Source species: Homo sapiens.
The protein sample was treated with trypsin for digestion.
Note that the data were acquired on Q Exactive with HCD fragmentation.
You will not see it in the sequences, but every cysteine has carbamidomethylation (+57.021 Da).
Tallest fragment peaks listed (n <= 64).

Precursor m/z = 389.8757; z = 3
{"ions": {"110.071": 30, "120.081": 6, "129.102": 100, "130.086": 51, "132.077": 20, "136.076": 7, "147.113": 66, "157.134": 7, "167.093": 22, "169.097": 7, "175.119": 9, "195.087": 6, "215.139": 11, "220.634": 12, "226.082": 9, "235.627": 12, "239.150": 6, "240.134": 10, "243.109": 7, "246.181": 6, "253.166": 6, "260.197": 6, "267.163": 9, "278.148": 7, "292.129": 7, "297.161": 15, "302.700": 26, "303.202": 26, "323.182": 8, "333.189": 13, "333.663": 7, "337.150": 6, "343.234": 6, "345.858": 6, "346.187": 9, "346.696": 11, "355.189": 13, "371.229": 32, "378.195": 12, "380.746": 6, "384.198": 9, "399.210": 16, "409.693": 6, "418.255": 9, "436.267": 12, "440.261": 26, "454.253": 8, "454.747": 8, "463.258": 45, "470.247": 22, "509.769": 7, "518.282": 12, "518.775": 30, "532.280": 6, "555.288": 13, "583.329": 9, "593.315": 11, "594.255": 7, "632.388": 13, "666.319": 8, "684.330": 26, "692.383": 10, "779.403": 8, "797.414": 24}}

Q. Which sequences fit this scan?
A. NQKLEDHGVK (near certain)

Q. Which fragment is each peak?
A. immonium H = 110.071; y1-H2O = 129.102; y1-NH3 = 130.086; y1 = 147.113; int. HG-CO = 167.093; int. HG = 195.087; y4++ = 220.634; b2-NH3 = 226.082; b2 = 243.109; y2 = 246.181; y5++ = 278.148; y3 = 303.202; y6-H2O++ = 333.663; int. KLE = 371.229; precursor-NH3+++ = 384.198; y7++ = 399.210; y4 = 440.261; y8-H2O++ = 454.253; y8-NH3++ = 454.747; y8++ = 463.258; y9-H2O++ = 518.282; y9-NH3++ = 518.775; y5 = 555.288; y6-H2O = 666.319; y6 = 684.330; y7-H2O = 779.403; y7 = 797.414

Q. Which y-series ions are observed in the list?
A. y1, y2, y3, y4, y5, y6, y7 and y8.